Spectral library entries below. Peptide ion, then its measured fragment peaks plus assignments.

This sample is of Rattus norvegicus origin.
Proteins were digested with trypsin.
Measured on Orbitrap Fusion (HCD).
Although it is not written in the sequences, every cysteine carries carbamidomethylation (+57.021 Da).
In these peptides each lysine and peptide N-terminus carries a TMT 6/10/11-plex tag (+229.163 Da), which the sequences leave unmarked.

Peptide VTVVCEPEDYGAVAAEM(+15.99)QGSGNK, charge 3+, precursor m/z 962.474
136.075	24	imm(Y)
199.108	11	int. EP-CO
209.092	6	int. EP-H2O
227.102	18	int. EP
230.170	78	intact tag
251.102	9	?
259.074	7	?
276.101	6	int. M(+15.99)Q
290.080	7	int. CE
301.244	10	a1
329.239	26	b1
342.129	72	int. PED
376.276	37	y1
393.234	7	?
430.287	41	b2
464.271	10	?
490.319	12	y2
501.360	15	a3
511.344	9	b3-H2O
529.355	72	b3
547.340	26	y3
562.215	10	int. PEDYG
588.356	17	?
628.423	78	b4
634.373	18	y4
691.394	41	y5
697.445	17	?
760.459	14	a5
788.454	43	b5
802.426	13	y6-NH3
819.452	11	y6
826.488	9	?
889.502	20	a6
902.489	12	y7-CH4SO
917.497	100	b6
1031.533	9	y8-CH4SO
1102.568	8	y9-CH4SO
1143.592	8	b8
1173.606	10	y10-CH4SO
1258.618	22	b9
Confidence in the match: secure, 99%

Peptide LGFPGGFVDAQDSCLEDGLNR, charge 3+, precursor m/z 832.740
120.081	69	imm(F)
159.076	11	?
175.119	23	y1
176.074	8	?
177.102	6	?
212.103	10	int. PGG
215.102	7	int. VD
227.066	7	?
230.170	38	intact tag
255.109	6	?
272.135	15	y2-NH3
275.106	9	?
289.162	12	y2
315.259	8	a1
331.176	12	?
332.127	6	?
343.254	14	b1
351.213	9	?
359.171	7	int. GFPG
376.276	8	?
400.276	40	b2
401.149	10	?
442.241	7	y4-NH3
459.267	84	y4
519.350	37	a3
547.344	100	b3
573.266	12	int. PGGFVD
574.294	22	y5
701.419	15	b5
703.337	17	y6
730.446	13	a6
758.440	90	b6
816.421	15	y7
877.513	39	a7
905.508	55	b7
976.451	14	y8
1004.578	10	b8
1063.483	27	y9
1119.603	18	b9
1178.510	17	y10
Confidence in the match: secure, 99%